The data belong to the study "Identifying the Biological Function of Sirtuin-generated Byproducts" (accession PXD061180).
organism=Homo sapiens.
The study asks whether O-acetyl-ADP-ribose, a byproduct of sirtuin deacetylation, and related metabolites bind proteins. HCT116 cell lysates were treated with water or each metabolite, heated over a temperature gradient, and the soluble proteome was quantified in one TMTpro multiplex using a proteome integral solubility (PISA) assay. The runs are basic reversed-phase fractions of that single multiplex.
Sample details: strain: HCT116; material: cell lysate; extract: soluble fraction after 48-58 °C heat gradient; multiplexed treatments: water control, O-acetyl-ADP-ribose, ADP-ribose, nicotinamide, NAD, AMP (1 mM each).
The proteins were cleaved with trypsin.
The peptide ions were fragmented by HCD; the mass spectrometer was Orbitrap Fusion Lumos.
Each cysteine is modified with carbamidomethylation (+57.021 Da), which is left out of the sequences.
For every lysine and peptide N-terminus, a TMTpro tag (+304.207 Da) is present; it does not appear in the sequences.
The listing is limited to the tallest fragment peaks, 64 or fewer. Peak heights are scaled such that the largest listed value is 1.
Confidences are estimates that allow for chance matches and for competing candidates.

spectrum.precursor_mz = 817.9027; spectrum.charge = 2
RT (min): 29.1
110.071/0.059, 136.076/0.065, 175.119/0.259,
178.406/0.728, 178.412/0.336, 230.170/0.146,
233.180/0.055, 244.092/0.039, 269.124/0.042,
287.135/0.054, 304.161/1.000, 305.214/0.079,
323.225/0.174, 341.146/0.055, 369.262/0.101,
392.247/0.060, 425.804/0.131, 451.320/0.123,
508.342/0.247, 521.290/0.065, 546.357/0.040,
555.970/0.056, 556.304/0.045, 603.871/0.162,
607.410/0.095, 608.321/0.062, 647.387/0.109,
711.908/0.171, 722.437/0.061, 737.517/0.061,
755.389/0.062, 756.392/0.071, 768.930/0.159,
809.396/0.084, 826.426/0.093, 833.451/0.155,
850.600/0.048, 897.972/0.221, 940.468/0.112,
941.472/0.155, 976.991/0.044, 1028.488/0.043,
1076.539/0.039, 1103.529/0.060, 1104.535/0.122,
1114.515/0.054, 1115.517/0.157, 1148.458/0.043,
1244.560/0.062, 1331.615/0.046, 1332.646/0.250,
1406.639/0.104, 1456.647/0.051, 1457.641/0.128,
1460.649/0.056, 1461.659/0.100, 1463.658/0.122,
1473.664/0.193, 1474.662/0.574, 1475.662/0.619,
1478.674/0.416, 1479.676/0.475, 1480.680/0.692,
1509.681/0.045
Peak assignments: y1 +R (175.119) | y2 +E (304.161) | y9 (1114.515) | b1 +S (392.247) | b2 +E (521.290) | b3 +S (608.321) | b4 +F (755.389) | b5 +A (826.426) | b6 +N (940.468) | b7 +Y (1103.529) | y2-NH3 (287.135) | precursor-NH3^2 (809.396) | immonium Y (136.076) | intact tag (305.214)
Assignment: SESFANYIDER (secure, 99%)
Chemical formula: C65[13C]7H108N16[15N]2O25
Mass error: -0.0 ppm
Matched intensity: 20%